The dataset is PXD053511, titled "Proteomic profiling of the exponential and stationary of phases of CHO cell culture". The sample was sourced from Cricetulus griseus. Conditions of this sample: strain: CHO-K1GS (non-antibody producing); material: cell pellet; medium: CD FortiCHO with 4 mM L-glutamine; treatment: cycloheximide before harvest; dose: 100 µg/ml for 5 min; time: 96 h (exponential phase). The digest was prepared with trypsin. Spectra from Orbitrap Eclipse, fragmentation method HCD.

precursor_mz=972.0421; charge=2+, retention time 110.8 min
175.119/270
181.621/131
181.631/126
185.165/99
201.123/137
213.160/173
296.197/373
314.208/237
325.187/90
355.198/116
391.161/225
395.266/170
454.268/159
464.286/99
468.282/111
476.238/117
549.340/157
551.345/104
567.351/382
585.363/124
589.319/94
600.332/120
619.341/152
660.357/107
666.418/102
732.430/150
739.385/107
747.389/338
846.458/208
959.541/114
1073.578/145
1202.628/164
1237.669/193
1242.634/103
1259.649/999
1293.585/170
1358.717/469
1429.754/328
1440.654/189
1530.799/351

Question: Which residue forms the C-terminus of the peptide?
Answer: Lysine, symbol K.

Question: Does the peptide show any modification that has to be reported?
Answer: No, none.

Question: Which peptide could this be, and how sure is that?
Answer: VLTVTAVGENLVSALEEAK
P(correct): 99%
Alternatives: none in contention

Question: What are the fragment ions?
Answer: 185.165 a2 | 201.123 y2-NH3 | 213.160 b2 | 296.197 b3-H2O | 314.208 b3 | 395.266 b4-H2O | 476.238 y4 | 567.351 b6-H2O | 585.363 b6 | 589.319 y5 | 660.357 y6 | 666.418 b7-H2O | 747.389 y7 | 846.458 y8 | 959.541 y9 | 1073.578 y10 | 1202.628 y11 | 1259.649 y12 | 1358.717 y13 | 1429.754 y14 | 1530.799 y15